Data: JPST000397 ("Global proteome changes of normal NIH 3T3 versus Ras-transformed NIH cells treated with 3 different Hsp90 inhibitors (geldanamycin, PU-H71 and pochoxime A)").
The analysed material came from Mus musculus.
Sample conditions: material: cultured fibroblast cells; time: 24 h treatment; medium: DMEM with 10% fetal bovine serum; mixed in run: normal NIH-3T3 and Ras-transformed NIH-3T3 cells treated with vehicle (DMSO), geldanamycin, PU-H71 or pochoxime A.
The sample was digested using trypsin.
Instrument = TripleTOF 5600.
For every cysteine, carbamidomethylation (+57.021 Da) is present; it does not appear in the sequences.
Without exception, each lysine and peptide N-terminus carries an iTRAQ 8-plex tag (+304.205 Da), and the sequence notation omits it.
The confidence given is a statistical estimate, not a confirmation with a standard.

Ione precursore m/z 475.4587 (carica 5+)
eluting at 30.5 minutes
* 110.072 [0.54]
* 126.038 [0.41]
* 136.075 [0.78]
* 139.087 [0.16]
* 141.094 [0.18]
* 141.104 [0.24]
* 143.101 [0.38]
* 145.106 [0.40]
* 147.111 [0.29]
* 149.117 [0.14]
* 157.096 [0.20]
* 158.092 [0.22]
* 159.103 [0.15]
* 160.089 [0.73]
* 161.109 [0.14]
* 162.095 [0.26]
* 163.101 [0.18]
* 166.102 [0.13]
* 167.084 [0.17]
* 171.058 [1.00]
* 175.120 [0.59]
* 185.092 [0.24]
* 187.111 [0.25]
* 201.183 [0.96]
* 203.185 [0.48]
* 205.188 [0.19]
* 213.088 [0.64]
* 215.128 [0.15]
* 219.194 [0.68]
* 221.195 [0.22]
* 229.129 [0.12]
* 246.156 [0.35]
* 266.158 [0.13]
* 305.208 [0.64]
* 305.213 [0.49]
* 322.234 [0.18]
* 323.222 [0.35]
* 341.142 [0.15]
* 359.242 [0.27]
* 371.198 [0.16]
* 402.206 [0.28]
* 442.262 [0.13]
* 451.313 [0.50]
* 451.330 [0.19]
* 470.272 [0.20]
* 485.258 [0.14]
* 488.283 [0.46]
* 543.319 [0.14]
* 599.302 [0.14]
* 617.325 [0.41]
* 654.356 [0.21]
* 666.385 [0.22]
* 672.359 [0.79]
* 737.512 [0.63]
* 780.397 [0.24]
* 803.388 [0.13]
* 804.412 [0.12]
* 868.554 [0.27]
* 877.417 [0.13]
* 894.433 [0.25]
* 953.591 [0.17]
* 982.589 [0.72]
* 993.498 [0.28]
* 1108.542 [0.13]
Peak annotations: 175.120 (y1 +R), 246.156 (y2 +A), 359.242 (y3 +L), 488.283 (y4 +E), 617.325 (y5 +E), 780.397 (y6 +Y), 894.433 (y7 +N), 993.498 (y8 +V), 1108.542 (y9 +D), 737.512 (b1 +K), 868.554 (b2 +M), 982.589 (b3 +N), 158.092 (y1-NH3), 229.129 (y2-NH3), 470.272 (y4-H2O), 877.417 (y7-NH3), 136.075 (imm(Y)), 305.213 (intact tag)
Putative peptide: KMNVSPDVNYEELAR
Est. probability: 99%
Chemical formula: C89[13C]14H169N27[15N]2O32S; Calculated mass: 2372.2620 Da; Species: Mus musculus; Order not shown by the fragments: V4-P6